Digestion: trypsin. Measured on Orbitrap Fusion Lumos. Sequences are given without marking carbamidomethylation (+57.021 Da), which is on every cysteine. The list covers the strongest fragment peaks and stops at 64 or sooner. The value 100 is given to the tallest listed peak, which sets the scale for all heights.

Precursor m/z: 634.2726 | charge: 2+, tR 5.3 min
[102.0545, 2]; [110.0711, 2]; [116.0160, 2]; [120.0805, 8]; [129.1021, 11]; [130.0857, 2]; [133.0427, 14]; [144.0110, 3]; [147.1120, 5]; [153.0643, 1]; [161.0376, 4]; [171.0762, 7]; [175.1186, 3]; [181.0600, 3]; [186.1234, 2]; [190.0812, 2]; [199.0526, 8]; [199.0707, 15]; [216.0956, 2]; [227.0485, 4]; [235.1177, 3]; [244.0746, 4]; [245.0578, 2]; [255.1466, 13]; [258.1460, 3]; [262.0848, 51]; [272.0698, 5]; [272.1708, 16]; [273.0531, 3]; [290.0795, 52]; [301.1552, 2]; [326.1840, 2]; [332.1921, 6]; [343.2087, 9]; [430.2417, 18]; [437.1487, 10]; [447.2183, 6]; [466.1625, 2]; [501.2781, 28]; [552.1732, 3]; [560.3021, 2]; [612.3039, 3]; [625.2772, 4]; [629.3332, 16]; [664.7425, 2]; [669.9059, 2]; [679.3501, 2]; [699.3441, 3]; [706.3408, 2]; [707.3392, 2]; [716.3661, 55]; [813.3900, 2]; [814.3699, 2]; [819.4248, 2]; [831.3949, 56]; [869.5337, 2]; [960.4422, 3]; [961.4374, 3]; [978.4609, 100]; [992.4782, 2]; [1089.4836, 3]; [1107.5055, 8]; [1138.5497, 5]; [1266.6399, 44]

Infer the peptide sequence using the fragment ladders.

Precursor: m/z 634.2726; charge: 2+; neutral mass: 1266.531 Da.

For the y series, read from the C-terminus and start from water plus a proton (19.018):
y1 175.1186: +156.1008 = R
y2 272.1708: +97.0522 = P
y3 343.2087: +71.0379 = A
y4 430.2417: +87.0330 = S
y5 501.2781: +71.0364 = A
y6 629.3332: +128.0551 = Q
y7 716.3661: +87.0329 = S
y8 831.3949: +115.0288 = D
y9 978.4609: +147.0660 = F
y10 1107.5055: +129.0446 = E
From the last y ion to the intact peptide (MH+): 160.03 = C(+57.02)

b-ion ladder, read starting at the N-terminus, from a single proton (1.007):
b2 290.0795: +289.0722 = a gap consistent with C(+57.02) + E
b3 437.1487: +147.0692 = F
b4 552.1732: +115.0245 = D

We match the spectrum to CEFDSQASAPR, calculated mass 1266.530 Da.

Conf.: very strong, 99%
Fragment matches:
102.0545: Imm-E
120.0805: Imm-F
133.0427: a_1
175.1186: y_1
216.0956: int. SQ
255.1466: y_2-NH3
262.0848: a_2
272.0698: b_2-H2O
272.1708: y_2
290.0795: b_2
326.1840: y_3-NH3
343.2087: y_3
430.2417: y_4
437.1487: b_3
501.2781: y_5
552.1732: b_4
612.3039: y_6-NH3
629.3332: y_6
699.3441: y_7-NH3
716.3661: y_7
813.3900: y_8-H2O
814.3699: y_8-NH3
831.3949: y_8
960.4422: y_9-H2O
961.4374: y_9-NH3
978.4609: y_9
1089.4836: y_10-H2O
1107.5055: y_10